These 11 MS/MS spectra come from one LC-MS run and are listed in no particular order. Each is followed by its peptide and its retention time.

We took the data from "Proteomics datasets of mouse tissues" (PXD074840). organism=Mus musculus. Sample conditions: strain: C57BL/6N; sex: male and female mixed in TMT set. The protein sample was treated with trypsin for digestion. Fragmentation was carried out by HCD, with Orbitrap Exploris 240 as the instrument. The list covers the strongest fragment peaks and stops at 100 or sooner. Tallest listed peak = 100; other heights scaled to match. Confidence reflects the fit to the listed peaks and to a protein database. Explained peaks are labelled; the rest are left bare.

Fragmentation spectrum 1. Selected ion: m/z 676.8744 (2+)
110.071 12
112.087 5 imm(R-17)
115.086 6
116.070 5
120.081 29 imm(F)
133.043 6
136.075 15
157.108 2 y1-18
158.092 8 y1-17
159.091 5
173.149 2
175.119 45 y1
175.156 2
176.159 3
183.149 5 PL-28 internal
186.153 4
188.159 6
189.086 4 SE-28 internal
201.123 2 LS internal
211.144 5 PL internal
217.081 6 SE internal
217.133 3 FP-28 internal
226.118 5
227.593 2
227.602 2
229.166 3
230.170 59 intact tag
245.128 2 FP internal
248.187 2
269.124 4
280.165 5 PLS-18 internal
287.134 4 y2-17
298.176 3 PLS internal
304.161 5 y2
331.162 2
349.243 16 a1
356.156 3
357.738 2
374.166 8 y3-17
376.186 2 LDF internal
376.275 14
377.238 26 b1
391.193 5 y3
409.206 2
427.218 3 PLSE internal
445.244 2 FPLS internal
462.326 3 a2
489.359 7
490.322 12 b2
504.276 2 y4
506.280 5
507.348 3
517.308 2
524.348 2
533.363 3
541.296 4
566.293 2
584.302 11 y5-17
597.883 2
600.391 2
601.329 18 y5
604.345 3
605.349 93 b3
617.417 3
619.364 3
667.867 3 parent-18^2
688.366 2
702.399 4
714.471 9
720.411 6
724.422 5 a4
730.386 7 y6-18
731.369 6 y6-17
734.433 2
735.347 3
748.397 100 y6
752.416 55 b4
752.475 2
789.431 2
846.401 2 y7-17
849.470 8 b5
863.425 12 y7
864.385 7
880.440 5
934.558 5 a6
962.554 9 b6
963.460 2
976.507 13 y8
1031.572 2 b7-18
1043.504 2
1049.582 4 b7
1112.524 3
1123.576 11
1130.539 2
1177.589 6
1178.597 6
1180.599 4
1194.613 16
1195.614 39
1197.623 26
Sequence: (tmt)-FLDFPLSER
Chance of being right: 0.99
Competing matches: none in contention
tR = 66.3 min

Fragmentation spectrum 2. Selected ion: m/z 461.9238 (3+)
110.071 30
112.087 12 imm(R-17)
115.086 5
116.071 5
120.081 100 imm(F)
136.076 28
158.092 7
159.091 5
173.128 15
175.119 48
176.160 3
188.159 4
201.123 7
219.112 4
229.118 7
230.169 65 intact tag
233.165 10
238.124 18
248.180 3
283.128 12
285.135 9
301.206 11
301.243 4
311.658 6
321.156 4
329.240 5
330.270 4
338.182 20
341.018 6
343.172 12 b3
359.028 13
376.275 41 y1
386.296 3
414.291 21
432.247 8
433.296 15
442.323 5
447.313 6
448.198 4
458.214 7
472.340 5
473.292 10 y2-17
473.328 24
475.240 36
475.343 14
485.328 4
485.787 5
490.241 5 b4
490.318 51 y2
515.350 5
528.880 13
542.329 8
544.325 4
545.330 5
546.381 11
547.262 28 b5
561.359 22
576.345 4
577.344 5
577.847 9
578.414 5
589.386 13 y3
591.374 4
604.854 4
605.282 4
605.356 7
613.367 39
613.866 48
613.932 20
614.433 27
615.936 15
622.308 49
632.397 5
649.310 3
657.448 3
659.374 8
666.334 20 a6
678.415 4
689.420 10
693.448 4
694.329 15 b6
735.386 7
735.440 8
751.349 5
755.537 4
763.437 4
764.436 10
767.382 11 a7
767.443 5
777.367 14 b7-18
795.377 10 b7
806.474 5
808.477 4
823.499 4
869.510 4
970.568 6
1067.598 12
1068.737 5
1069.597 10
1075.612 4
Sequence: RADFGFTVNK(tmt)
Chance of being right: 0.99
Competing matches: none in contention
tR = 40.8 min

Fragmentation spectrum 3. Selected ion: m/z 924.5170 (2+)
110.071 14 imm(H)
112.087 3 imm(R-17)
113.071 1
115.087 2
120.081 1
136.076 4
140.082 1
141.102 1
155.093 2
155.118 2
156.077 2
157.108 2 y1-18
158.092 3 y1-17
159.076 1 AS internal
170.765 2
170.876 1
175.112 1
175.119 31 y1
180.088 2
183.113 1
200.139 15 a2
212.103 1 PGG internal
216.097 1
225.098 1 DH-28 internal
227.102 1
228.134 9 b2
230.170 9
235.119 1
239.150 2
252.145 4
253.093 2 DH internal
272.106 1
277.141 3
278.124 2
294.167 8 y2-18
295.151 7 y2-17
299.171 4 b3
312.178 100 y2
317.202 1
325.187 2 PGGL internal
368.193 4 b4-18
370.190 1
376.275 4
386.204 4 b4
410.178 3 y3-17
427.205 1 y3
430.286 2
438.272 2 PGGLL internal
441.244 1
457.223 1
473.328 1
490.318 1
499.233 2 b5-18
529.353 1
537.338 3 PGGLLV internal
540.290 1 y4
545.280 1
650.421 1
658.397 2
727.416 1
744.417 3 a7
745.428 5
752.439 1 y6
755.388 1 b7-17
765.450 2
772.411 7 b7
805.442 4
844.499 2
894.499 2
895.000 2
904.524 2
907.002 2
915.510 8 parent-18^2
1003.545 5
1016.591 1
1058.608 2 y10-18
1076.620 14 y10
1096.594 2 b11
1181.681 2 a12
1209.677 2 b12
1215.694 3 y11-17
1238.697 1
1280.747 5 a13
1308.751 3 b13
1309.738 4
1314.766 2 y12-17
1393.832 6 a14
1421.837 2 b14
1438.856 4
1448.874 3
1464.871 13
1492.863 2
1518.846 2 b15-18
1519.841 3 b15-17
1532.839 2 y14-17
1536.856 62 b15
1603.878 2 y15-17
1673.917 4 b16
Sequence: NIASMVRPGGLLVIDHR
Chance of being right: 0.99
Competing matches: none in contention
tR = 50.2 min

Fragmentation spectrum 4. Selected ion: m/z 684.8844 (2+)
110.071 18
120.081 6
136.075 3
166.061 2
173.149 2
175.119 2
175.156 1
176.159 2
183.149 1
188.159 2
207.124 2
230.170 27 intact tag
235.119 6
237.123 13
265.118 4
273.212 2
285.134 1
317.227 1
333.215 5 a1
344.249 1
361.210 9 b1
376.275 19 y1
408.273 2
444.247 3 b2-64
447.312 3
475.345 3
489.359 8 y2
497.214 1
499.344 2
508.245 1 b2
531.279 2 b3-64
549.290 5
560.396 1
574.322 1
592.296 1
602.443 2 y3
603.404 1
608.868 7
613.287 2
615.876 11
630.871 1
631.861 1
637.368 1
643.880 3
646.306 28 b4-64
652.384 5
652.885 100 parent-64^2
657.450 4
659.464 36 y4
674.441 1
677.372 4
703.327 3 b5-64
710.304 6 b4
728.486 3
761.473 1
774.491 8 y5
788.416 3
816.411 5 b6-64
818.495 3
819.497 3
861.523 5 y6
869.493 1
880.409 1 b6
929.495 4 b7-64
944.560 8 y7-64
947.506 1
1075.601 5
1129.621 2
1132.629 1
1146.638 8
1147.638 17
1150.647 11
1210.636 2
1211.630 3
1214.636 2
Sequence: (tmt)-MM(ox)SN(deam)GILK(tmt)
Chance of being right: 0.95
Competing matches: none in contention
tR = 42.8 min

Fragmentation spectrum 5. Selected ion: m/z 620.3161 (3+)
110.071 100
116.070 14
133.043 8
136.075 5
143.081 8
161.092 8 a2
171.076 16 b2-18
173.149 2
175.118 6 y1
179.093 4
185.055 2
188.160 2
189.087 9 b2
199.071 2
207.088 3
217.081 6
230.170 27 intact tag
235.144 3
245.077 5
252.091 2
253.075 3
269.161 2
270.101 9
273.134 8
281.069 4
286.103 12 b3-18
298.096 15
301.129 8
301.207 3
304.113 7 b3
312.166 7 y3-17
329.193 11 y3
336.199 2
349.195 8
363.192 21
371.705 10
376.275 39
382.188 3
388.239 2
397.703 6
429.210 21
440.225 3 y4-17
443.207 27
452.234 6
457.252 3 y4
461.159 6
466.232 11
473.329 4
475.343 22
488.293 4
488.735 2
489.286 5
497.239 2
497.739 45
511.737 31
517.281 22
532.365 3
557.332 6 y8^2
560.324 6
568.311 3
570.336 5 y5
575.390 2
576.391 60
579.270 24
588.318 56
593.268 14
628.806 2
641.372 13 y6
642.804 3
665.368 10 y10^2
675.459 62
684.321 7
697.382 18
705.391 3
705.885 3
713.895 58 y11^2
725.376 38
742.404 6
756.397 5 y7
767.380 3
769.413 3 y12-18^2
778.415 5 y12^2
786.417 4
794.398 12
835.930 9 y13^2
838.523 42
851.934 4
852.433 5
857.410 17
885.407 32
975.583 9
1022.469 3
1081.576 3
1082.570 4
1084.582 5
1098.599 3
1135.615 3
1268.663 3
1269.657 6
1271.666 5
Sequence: STDEPSEK(tmt)DALQPGR
Chance of being right: 0.99
Competing matches: none in contention
tR = 25.8 min

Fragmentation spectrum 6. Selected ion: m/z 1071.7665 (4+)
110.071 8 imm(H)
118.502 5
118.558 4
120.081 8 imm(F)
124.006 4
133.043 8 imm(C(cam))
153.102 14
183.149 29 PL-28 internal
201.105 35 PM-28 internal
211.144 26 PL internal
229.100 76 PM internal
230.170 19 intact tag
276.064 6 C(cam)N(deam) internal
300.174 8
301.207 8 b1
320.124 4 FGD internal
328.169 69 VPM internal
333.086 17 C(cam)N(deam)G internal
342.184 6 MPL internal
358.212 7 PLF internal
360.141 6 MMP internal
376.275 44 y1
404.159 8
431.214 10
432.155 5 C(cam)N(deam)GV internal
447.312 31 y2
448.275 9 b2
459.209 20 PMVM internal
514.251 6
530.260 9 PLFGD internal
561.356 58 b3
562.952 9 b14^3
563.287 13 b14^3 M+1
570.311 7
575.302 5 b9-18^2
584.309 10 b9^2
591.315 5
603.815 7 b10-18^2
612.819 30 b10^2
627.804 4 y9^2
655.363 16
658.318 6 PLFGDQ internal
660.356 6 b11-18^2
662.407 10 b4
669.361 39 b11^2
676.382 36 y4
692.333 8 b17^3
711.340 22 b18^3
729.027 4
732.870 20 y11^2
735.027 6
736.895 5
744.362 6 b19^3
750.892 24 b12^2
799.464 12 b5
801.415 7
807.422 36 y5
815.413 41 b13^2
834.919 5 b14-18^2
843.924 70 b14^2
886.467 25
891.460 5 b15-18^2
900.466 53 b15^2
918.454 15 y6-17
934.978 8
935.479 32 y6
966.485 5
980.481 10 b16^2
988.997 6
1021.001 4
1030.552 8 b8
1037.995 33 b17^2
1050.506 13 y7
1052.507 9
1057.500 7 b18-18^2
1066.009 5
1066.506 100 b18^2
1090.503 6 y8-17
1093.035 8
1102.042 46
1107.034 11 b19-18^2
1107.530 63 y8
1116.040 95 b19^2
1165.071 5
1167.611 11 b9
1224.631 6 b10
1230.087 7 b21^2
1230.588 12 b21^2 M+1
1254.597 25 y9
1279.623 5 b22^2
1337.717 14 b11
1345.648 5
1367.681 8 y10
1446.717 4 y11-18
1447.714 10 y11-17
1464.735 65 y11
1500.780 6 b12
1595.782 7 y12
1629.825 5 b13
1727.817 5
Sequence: (tmt)-AFITHSGSHGIYEGIC(cam)N(deam)GVPMVMMPLFGDQMDNAK(tmt)
Chance of being right: 0.99
Competing matches: none in contention
tR = 76.4 min

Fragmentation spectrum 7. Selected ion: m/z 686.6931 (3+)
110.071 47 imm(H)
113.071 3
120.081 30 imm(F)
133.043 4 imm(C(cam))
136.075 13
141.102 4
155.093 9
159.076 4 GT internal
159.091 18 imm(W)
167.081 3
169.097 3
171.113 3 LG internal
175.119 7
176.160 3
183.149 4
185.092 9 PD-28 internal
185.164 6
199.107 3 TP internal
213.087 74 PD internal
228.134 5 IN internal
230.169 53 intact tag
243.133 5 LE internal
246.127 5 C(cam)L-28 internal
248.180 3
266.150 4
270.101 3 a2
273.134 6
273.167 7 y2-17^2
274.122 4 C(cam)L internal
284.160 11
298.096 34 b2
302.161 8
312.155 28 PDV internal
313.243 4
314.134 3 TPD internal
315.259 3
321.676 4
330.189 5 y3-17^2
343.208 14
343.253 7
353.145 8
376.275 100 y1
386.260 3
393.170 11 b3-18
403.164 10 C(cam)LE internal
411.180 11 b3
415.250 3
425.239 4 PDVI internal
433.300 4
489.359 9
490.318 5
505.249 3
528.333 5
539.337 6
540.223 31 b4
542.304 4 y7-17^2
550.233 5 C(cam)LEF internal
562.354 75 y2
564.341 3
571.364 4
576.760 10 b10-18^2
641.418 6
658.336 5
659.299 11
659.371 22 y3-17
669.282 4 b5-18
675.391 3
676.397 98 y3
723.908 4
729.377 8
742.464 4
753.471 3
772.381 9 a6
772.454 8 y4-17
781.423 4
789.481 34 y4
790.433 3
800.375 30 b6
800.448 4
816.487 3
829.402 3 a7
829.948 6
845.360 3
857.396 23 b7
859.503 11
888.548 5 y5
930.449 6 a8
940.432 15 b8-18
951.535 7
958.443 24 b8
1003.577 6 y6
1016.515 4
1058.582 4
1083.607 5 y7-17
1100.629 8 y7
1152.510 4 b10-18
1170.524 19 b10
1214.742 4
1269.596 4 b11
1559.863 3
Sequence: HC(cam)LEFLGTPDVINWK(tmt)
Chance of being right: 0.99
Competing matches: none in contention
tR = 63.7 min

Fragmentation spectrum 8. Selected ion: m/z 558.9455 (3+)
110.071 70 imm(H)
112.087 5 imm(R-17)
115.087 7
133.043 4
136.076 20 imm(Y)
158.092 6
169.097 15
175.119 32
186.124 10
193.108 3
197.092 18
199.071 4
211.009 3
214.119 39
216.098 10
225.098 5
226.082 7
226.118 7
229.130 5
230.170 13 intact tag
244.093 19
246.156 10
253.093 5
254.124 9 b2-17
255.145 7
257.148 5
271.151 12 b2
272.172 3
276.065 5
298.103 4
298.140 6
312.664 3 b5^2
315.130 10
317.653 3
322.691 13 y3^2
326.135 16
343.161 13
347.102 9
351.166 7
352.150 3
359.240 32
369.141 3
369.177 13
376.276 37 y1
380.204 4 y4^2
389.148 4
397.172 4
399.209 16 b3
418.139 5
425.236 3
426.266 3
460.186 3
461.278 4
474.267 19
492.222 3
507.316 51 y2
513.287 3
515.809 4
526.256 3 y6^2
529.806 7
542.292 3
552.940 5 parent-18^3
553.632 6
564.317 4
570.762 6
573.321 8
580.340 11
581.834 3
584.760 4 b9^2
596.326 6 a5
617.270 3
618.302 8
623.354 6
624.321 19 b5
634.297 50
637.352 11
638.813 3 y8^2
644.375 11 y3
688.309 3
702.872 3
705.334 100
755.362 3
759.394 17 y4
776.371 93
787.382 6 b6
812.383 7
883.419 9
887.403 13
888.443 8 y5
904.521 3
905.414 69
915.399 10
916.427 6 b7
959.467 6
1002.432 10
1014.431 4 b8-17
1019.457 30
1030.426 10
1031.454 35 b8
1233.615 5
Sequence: NRQPQYEDHMK(tmt)
Chance of being right: 0.99
Competing matches: none in contention
tR = 18.4 min

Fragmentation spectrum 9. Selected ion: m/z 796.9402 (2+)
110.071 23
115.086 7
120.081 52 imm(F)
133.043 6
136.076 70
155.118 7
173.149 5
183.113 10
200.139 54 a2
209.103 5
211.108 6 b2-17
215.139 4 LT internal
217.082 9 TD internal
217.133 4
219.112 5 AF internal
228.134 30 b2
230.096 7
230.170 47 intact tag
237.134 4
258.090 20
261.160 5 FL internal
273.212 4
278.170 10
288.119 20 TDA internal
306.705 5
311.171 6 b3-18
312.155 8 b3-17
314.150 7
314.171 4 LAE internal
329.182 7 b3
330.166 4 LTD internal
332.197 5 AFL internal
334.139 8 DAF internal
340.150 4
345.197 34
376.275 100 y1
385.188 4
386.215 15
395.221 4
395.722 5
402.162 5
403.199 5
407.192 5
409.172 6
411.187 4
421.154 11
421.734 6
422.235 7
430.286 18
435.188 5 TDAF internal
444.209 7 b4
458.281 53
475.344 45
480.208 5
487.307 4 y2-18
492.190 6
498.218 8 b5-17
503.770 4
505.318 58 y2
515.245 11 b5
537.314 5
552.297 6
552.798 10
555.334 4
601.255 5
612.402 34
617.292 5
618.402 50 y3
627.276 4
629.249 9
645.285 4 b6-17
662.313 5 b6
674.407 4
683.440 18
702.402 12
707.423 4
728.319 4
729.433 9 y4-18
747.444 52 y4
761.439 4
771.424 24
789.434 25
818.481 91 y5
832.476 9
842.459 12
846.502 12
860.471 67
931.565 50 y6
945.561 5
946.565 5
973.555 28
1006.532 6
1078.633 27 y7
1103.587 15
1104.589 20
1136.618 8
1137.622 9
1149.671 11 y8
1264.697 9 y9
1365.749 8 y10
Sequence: NLTDAFLAEIEK(tmt)
Chance of being right: 0.99
Competing matches: none in contention
tR = 69.1 min

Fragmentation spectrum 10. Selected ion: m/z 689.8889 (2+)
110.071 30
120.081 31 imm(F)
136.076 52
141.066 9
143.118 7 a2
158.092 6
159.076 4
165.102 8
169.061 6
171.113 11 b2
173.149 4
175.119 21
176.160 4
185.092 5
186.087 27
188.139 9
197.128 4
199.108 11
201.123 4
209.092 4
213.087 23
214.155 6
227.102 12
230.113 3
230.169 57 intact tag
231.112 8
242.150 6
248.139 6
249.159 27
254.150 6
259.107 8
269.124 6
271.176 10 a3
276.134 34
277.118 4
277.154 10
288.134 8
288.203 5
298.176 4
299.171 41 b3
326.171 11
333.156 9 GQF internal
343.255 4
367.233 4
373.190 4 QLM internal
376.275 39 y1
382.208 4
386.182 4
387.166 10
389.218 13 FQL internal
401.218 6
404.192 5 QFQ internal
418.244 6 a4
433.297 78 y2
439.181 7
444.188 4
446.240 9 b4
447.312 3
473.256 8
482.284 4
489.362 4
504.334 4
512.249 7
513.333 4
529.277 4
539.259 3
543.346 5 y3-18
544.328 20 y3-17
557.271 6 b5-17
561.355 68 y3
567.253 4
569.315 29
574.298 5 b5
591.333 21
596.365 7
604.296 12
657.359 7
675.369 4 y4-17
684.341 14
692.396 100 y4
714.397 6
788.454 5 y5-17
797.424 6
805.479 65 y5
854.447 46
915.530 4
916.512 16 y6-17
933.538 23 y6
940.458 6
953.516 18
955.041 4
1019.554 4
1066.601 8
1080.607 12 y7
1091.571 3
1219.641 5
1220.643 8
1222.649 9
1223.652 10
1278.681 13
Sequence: IGQFQLMQGK(tmt)
Chance of being right: 0.99
Competing matches: none in contention
tR = 46.9 min

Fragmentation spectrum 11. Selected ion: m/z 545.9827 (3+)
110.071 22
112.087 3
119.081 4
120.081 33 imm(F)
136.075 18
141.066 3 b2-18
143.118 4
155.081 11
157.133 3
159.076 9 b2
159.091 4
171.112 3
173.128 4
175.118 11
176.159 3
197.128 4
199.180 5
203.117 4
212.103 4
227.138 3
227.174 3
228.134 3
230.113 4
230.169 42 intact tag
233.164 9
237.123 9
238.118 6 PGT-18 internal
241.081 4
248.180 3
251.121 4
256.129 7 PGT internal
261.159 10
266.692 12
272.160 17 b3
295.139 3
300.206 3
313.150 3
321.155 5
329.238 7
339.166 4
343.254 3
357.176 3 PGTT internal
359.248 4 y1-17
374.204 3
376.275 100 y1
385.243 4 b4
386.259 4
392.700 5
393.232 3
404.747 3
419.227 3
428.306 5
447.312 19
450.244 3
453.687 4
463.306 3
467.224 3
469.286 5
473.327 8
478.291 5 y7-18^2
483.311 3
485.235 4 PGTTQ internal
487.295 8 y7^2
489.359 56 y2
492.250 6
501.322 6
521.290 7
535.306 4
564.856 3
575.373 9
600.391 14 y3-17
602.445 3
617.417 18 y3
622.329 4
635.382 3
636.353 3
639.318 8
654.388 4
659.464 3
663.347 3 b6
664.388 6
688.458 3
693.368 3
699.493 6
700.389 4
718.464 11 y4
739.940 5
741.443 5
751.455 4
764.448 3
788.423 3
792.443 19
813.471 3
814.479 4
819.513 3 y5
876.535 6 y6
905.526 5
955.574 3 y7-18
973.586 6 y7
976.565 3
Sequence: TGIIFMPGTTQLK(tmt)
Chance of being right: 0.99
Competing matches: none in contention
tR = 59.4 min